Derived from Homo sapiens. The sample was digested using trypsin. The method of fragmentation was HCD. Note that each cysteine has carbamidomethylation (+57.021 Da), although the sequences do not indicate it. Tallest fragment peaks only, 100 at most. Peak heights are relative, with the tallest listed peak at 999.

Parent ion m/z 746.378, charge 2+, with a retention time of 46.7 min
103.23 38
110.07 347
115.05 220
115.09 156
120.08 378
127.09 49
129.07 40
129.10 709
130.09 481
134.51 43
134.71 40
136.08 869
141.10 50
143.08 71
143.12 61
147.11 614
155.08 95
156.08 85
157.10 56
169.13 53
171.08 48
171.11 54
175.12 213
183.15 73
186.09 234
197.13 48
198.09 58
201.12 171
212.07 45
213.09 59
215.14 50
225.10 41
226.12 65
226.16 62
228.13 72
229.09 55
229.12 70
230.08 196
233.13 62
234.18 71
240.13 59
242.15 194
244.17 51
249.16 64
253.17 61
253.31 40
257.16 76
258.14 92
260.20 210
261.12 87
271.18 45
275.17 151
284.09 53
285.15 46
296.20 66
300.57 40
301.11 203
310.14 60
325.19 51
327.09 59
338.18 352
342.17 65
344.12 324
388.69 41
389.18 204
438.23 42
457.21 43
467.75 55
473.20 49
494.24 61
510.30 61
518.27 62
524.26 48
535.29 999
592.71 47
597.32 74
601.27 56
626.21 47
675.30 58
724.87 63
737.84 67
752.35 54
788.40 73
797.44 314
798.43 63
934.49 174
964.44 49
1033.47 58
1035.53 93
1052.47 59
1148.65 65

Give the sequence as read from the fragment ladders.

In neutral form, the 2+ precursor at m/z 746.378 has a mass of 1490.741 Da.

y-ion series, C-terminus onward, starting at 19.018 (water plus a proton):
y1 147.11: +128.09 = K
y2 260.20: +113.09 = L/I
y4 510.30: +250.10 = tentatively S + Y, order unknown
y5 597.32: +87.02 = S
y7 797.44: +200.12 = tentatively L/I + S, or T + V, order unknown
y8 934.49: +137.05 = H
y9 1035.53: +101.04 = T
Last y ion to MH+: 456.22 = a gap of unknown composition

For the b series, read from the N-terminus and start from a proton (1.007):
b(n) 115.05: +114.04 = tentatively N, or G + G
b(n) 229.09: +114.04 = N
b(n) 344.12: +115.03 = D
b(n) 457.21: +113.09 = L/I

These steps get as far as {114.04}NDLTH{200.12}S{250.10}LK, leaving the gaps open. Read L as L or I.

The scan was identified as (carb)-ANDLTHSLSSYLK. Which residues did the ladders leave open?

114.04: (carb)-A, 114.043 by calculation
200.12: SL, 200.116 by calculation
250.10: SY, 250.095 by calculation
Total: 1490.737 Da calculated, 1490.741 Da from the precursor.

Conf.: 0.99
Fragment matches:
110.07,imm. H
115.05,b(1)
129.10,y(1)-H2O
130.09,y(1)-NH3
136.08,imm. Y
147.11,y(1)
212.07,b(2)-NH3
229.09,b(2)
260.20,y(2)
327.09,b(3)-NH3
338.18,internal-HSL
344.12,b(3)
457.21,b(4)
467.75,y(8)^2
510.30,y(4)
597.32,y(5)
797.44,y(7)
934.49,y(8)
964.44,b(9)-H2O
1035.53,y(9)
1052.47,b(10)-NH3
1148.65,y(10)